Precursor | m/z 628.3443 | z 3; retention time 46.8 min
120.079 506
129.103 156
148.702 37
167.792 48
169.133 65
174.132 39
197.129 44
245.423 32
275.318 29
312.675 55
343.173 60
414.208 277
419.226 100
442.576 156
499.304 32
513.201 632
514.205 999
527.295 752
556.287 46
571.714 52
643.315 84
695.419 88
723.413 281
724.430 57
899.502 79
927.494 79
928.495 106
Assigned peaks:
419.226,y4
556.287,y5
643.315,y6
343.173,b3
414.208,b4
527.295,b5
312.675,b6++
723.413,b7
927.494,b9
129.103,y1-H2O
695.419,a7
899.502,a9
169.133,internal-PV-CO
197.129,internal-PV
120.079,imm. F
Possible peptides:
1. RADAIPVFGLTVSHSNAK | 99%
Molecular formula: C83H135N25O25
Calculated mass: 1882.0061 Da
Bond coverage: 9 of 17
Protein match: Autotransporter domain-containing protein (HMPREF9195_01204, A0AA87NRW3)
Residues: 83-100

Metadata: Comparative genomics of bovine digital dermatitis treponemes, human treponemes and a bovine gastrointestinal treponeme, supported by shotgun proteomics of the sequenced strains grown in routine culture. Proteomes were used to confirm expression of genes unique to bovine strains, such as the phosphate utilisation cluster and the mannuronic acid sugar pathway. Experimental condition: material: cell pellet. Digest: trypsin. The spectra were recorded on Q Exactive.